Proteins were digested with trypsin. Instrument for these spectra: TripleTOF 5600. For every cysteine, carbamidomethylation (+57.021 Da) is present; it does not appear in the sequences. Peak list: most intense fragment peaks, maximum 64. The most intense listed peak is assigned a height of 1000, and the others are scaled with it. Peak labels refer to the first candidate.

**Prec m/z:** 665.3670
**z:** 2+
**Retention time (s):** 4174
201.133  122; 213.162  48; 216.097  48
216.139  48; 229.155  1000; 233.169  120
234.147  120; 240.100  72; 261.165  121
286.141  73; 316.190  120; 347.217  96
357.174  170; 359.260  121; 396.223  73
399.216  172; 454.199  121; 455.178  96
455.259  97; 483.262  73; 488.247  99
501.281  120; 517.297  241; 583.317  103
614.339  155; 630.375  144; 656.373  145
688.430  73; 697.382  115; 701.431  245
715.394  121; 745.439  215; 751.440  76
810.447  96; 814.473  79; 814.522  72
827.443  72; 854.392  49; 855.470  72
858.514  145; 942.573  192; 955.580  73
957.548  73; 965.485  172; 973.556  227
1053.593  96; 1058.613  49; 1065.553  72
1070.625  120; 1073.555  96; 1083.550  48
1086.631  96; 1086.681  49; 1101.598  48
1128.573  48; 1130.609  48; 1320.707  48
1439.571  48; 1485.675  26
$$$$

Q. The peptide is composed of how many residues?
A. 12 residues long.

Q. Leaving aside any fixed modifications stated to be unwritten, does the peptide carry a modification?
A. No modification to report.

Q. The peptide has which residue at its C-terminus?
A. K, lysine.

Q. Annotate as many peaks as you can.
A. 973.556 (y9); 745.439 (y7); 965.485 (b9-H2O); 357.174 (b3); 656.373 (precursor-H2O++); 858.514 (y8); 454.199 (b4-H2O); 234.147 (y2); 455.178 (b4-NH3); 1086.631 (y10); 688.430 (y6); 216.097 (a2)

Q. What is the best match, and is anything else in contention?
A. QDLDLGLDLISK
How sure: confident
Competing matches: none

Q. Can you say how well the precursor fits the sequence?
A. By calculation the m/z is 665.3666, which means an error of +0.5 ppm.

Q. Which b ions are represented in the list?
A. b3.

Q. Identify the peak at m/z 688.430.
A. The peak at m/z 688.430 is assigned to y6, which represents the last 6 residues (LDLISK), charge 1+.